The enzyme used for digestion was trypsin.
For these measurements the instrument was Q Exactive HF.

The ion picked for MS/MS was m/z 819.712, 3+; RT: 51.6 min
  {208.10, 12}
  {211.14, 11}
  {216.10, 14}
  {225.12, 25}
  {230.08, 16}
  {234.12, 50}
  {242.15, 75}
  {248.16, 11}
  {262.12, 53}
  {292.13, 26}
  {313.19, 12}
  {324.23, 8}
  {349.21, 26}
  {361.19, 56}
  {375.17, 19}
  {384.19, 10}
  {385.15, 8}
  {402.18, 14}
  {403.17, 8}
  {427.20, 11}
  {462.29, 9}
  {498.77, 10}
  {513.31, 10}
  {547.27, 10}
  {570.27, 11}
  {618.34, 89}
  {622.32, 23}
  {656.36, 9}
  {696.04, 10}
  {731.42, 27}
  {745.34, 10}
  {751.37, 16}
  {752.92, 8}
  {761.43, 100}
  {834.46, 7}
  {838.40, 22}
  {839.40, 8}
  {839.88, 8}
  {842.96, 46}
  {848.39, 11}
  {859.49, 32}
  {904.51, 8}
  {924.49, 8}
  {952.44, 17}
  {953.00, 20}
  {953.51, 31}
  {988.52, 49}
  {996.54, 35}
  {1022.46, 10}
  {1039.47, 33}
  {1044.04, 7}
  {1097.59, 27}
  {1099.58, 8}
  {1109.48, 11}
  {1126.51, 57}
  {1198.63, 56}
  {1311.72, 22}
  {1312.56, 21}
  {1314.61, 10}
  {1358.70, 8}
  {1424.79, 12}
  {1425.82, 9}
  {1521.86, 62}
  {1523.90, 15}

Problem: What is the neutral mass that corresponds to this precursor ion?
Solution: 2456.114 Da, found by subtracting 1.00728 from the m/z and multiplying the difference by 3.

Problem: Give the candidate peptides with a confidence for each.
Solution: NFVWNTPASQWSSNSEC[+57.0215]ITTK
Match probability: 99%

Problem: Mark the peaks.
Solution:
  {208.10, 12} ?
  {211.14, 11} ?
  {216.10, 14} ?
  {225.12, 25} ?
  {230.08, 16} ?
  {234.12, 50} a2
  {242.15, 75} ?
  {248.16, 11} y2
  {262.12, 53} b2
  {292.13, 26} ?
  {313.19, 12} ?
  {324.23, 8} ?
  {349.21, 26} y3
  {361.19, 56} b3
  {375.17, 19} ?
  {384.19, 10} internal-NTPA
  {385.15, 8} internal-EC[+57.0215]I-H2O
  {402.18, 14} internal-WNT
  {403.17, 8} internal-EC[+57.0215]I
  {427.20, 11} ?
  {462.29, 9} y4
  {498.77, 10} ?
  {513.31, 10} ?
  {547.27, 10} b4
  {570.27, 11} internal-PASQW
  {618.34, 89} ?
  {622.32, 23} y5
  {656.36, 9} ?
  {696.04, 10} ?
  {731.42, 27} ?
  {745.34, 10} b6-NH3
  {751.37, 16} y6
  {752.92, 8} ?
  {761.43, 100} ?
  {834.46, 7} ?
  {838.40, 22} y7
  {839.40, 8} ?
  {839.88, 8} y15-NH3++
  {842.96, 46} ?
  {848.39, 11} y15++
  {859.49, 32} ?
  {904.51, 8} ?
  {924.49, 8} ?
  {952.44, 17} y8
  {953.00, 20} ?
  {953.51, 31} ?
  {988.52, 49} ?
  {996.54, 35} ?
  {1022.46, 10} ?
  {1039.47, 33} y9
  {1044.04, 7} ?
  {1097.59, 27} ?
  {1099.58, 8} ?
  {1109.48, 11} y10-NH3
  {1126.51, 57} y10
  {1198.63, 56} ?
  {1311.72, 22} ?
  {1312.56, 21} ?
  {1314.61, 10} ?
  {1358.70, 8} ?
  {1424.79, 12} ?
  {1425.82, 9} ?
  {1521.86, 62} ?
  {1523.90, 15} ?

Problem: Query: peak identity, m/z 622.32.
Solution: Peak m/z 622.32 -> y5: the last 5 residues (CITTK), charge 1+.

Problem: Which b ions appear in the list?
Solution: b2, b3 and b4.